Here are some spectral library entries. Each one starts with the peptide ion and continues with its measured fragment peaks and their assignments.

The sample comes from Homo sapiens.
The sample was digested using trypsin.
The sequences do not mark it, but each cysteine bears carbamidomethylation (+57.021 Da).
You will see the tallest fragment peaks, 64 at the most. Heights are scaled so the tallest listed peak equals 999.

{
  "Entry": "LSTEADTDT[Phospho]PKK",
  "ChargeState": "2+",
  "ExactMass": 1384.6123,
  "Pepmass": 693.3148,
  "mzs": [318.158, 389.176, 431.214, 431.229, 439.223, 440.262, 440.272, 455.296, 474.264, 476.234, 526.757, 530.302, 534.353, 535.261, 535.746, 535.766, 542.734, 543.753, 545.274, 554.279, 569.776, 584.254, 588.796, 597.242, 607.261, 611.260, 618.757, 626.822, 626.834, 627.766, 635.829, 636.770, 644.349, 645.250, 668.299, 672.397, 675.298, 675.813, 684.312, 684.783, 684.824, 684.833, 685.246, 685.318, 718.334, 769.345, 867.377, 884.386, 914.442, 937.415, 955.419, 955.487, 955.610, 1084.450, 1086.471, 1087.526, 1167.513, 1174.564, 1185.500, 1187.517, 1200.564, 1287.647, 1385.623, 1385.669],
  "intensities": [36, 40, 64, 42, 39, 139, 36, 33, 48, 34, 41, 42, 44, 43, 48, 93, 47, 34, 47, 34, 43, 101, 41, 37, 47, 50, 35, 41, 41, 50, 39, 111, 189, 51, 36, 33, 70, 90, 51, 40, 174, 169, 36, 191, 49, 95, 38, 104, 32, 44, 86, 72, 34, 34, 46, 54, 41, 38, 274, 52, 89, 537, 734, 999],
  "annotation": ["", "", "b(4)", "", "", "", "", "y(4)-H3PO4", "", "", "", "", "", "y(4)-H2O", "", "", "y(9)++", "", "", "", "", "y(10)-H2O++", "", "", "", "b(11)-H2O++", "", "", "", "y(11)-H2O++", "", "y(11)++", "", "", "y(5)", "", "", "", "parent-H2O++", "", "", "", "", "", "b(7)", "y(6)", "", "y(7)", "", "y(8)-H2O", "y(8)", "", "", "y(9)", "", "y(10)-H3PO4", "y(10)-H2O", "y(11)-H3PO4", "y(10)", "", "", "", "parent", ""]
}
Est. probability: 98%

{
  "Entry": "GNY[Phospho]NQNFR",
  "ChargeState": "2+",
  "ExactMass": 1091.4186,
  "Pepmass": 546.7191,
  "mzs": [251.106, 268.153, 301.598, 313.052, 318.117, 323.039, 333.204, 345.103, 371.091, 377.099, 402.190, 407.142, 413.720, 415.107, 432.060, 435.657, 436.227, 436.234, 437.080, 444.157, 448.561, 457.731, 461.286, 462.795, 477.075, 488.298, 492.665, 496.267, 496.804, 497.305, 497.720, 498.253, 498.763, 502.175, 507.181, 512.661, 518.256, 528.711, 529.692, 530.143, 537.693, 537.742, 564.248, 564.288, 576.341, 582.177, 595.151, 595.158, 623.148, 628.377, 657.202, 657.211, 678.334, 689.302, 701.220, 718.272, 721.276, 727.455, 727.465, 816.258, 841.450, 873.258, 921.366, 931.346],
  "intensities": [138, 165, 149, 154, 191, 159, 157, 176, 145, 183, 193, 141, 205, 309, 139, 150, 229, 167, 161, 188, 187, 433, 149, 165, 182, 139, 147, 140, 206, 408, 267, 190, 185, 165, 170, 203, 141, 181, 188, 253, 181, 163, 176, 876, 150, 161, 171, 144, 230, 152, 153, 186, 999, 278, 143, 141, 149, 362, 186, 159, 151, 174, 408, 176],
  "annotation": ["", "", "", "", "", "", "", "", "", "", "", "", "", "b(3)", "", "", "y(3)", "", "", "", "", "", "", "", "", "", "", "", "", "", "parent-H3PO4++", "", "", "", "", "", "", "", "", "", "", "", "", "y(4)", "", "", "", "", "", "", "b(5)", "", "y(5)", "", "", "", "", "", "", "", "", "", "y(6)", ""]
}
Est. probability: 98%

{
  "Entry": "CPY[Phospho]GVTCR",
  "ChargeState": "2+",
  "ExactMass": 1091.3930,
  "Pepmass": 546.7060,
  "mzs": [335.151, 335.191, 341.143, 373.182, 383.857, 396.201, 408.226, 436.640, 442.135, 442.199, 444.686, 445.179, 446.601, 459.879, 463.267, 466.690, 467.204, 467.685, 469.548, 496.251, 496.881, 497.220, 497.257, 497.751, 498.754, 499.561, 499.894, 500.261, 508.233, 508.895, 519.795, 536.270, 537.699, 538.197, 540.282, 541.113, 559.740, 565.774, 566.265, 566.765, 567.254, 569.248, 576.275, 576.770, 579.298, 584.283, 592.290, 597.305, 601.714, 606.779, 624.260, 624.756, 680.342, 686.805, 689.316, 689.809, 698.266, 698.769, 712.320, 753.785, 753.796, 835.317, 845.304, 932.373],
  "intensities": [174, 171, 237, 170, 137, 170, 161, 131, 156, 175, 143, 159, 152, 169, 135, 712, 161, 134, 225, 242, 185, 137, 256, 131, 140, 148, 173, 173, 320, 194, 263, 156, 450, 999, 163, 290, 303, 155, 150, 168, 148, 184, 142, 142, 185, 182, 389, 579, 145, 165, 134, 183, 171, 181, 215, 186, 137, 723, 148, 139, 137, 426, 177, 290],
  "annotation": ["y(2)", "", "", "", "", "", "", "", "", "", "", "", "", "", "", "y(7)++", "", "", "", "", "", "", "", "", "", "", "", "", "", "", "", "", "parent-H2O++", "parent-NH3++", "", "", "", "", "", "", "", "", "", "", "", "", "y(5)", "", "", "", "", "", "", "", "", "", "", "", "", "", "", "y(6)", "", "y(7)"]
}
Est. probability: 99%

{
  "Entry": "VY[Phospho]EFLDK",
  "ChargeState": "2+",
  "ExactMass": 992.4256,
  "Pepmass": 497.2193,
  "mzs": [216.043, 245.112, 254.111, 262.143, 287.124, 315.111, 316.106, 343.101, 343.108, 343.115, 345.075, 353.061, 357.219, 373.080, 373.097, 375.220, 376.187, 390.191, 406.787, 441.201, 444.153, 472.146, 473.143, 473.155, 479.204, 492.150, 493.160, 503.112, 518.133, 520.146, 522.288, 522.294, 533.216, 540.832, 548.142, 591.205, 591.231, 591.246, 592.219, 602.208, 605.238, 619.218, 619.228, 619.287, 621.225, 633.327, 634.321, 635.331, 643.207, 651.335, 651.360, 652.349, 682.233, 730.245, 732.357, 749.273, 815.406, 848.329, 860.366, 876.356, 894.137, 894.366, 895.404, 905.350],
  "intensities": [55, 59, 38, 42, 46, 37, 49, 79, 64, 49, 52, 47, 59, 89, 52, 41, 71, 55, 33, 65, 44, 526, 54, 71, 75, 58, 48, 38, 37, 29, 55, 186, 46, 54, 126, 41, 196, 45, 35, 69, 42, 110, 64, 49, 56, 30, 39, 64, 67, 739, 74, 45, 39, 39, 36, 44, 30, 37, 36, 40, 39, 999, 43, 42],
  "annotation": ["imm Y(ph)", "y(2)-NH3", "", "y(2)", "", "a(2)", "", "", "b(2)", "", "", "", "y(3)-H2O", "int(Y[Phospho]E)", "", "y(3)", "int(FLD)", "", "", "", "a(3)", "b(3)", "", "", "", "", "", "", "", "int(Y[Phospho]EF)", "", "y(4)", "", "", "", "", "", "", "", "", "", "b(4)", "", "", "", "y(5)-H2O", "", "", "", "y(5)", "", "", "", "", "", "", "", "", "", "y(6)-H2O", "", "y(6)", "", ""]
}
Est. probability: 99%